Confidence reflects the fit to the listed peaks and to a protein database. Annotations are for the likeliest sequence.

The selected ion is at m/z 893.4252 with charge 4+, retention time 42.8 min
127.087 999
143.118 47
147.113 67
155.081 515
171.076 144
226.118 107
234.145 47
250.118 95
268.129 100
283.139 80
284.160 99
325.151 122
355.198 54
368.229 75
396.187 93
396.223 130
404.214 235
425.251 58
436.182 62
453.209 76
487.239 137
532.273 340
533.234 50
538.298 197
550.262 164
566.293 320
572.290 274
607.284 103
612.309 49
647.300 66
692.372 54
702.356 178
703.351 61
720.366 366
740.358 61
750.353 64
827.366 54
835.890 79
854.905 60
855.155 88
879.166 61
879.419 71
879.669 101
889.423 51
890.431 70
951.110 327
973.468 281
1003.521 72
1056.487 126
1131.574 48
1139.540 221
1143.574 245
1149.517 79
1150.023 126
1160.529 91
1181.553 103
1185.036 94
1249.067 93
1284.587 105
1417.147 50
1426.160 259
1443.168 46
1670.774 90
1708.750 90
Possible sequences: no reliable match

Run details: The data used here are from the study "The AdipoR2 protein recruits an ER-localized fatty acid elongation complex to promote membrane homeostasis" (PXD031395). Species listed for the study: Caenorhabditis elegans and Homo sapiens. Recorded for this sample: material: whole worms; extract: anti-HA immunoprecipitate; method: Q Exactive HF, HCD. The digesting enzyme was trypsin. The technique used to fragment the peptides was HCD.